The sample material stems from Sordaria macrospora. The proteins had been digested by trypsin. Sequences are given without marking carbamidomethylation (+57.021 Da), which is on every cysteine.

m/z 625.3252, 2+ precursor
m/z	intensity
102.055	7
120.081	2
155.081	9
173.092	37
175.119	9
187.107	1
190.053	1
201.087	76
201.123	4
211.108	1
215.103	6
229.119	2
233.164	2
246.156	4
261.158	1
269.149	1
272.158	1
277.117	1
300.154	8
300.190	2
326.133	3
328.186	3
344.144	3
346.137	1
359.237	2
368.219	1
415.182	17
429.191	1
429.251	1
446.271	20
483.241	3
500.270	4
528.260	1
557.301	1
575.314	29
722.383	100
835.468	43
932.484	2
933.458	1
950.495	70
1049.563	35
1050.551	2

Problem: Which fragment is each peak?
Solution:
* 175.119 = y1 +R
* 246.156 = y2 +A
* 359.237 = y3 +L
* 446.271 = y4 +S
* 575.314 = y5 +E
* 722.383 = y6 +F
* 835.468 = y7 +I
* 950.495 = y8 +D
* 1049.563 = y9 +V
* 201.087 = b2 +AE
* 300.154 = b3 +V
* 415.182 = b4 +D
* 557.301 = y5-H2O
* 932.484 = y8-H2O
* 933.458 = y8-NH3
* 173.092 = a2
* 272.158 = a3
* 187.107 = int VD-CO
* 201.123 = int SL
* 211.108 = int EV-H2O
* 215.103 = int VD
* 229.119 = int EV
* 233.164 = int IF-CO
* 261.158 = int IF
* 277.117 = int FE
* 326.133 = int EVD-H2O
* 328.186 = int VDI
* 344.144 = int EVD
* 102.055 = imm(E)
* 120.081 = imm(F)

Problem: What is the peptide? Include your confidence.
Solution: AEVDIFESLAR
Estimated confidence: 0.99

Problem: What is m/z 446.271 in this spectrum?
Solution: For m/z 446.271, the assignment is y4: the last 4 residues (SLAR), charge 1+.